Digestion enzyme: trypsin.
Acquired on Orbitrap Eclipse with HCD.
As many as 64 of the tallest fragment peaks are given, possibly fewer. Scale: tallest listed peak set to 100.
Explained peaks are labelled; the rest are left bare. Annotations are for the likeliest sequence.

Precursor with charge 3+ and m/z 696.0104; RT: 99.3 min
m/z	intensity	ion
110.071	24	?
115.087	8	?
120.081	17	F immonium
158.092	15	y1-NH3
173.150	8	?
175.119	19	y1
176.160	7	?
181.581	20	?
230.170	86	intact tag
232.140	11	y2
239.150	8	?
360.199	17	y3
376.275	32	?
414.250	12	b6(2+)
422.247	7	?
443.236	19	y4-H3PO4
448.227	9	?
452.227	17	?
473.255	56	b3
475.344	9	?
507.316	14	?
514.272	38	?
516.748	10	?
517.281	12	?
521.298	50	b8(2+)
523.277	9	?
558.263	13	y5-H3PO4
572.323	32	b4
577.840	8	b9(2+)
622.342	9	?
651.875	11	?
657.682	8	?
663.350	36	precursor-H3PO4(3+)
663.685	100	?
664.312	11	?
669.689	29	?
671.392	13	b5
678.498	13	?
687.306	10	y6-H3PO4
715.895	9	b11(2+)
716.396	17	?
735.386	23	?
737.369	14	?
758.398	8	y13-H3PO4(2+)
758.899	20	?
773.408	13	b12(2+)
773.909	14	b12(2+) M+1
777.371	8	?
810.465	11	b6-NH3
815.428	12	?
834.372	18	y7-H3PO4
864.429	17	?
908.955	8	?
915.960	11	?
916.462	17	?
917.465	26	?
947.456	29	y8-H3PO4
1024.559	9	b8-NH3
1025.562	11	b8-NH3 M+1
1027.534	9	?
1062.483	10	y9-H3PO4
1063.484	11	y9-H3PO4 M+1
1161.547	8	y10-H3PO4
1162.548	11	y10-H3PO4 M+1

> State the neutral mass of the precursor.
Evaluating 3 × (m/z − 1.00728) gives 2085.009 Da.

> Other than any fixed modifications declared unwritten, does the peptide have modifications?
Reportable modification: yes; a TMT 6/10/11-plex tag on the N-terminus and phosphorylation on T13.

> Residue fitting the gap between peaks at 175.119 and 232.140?
A difference of 57.021 is observed; it matches glycine (G), residue mass 57.021.

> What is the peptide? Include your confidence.
(+229.16)-AGDVVRVDIFEDT(+79.97)QGR
Conf.: 99%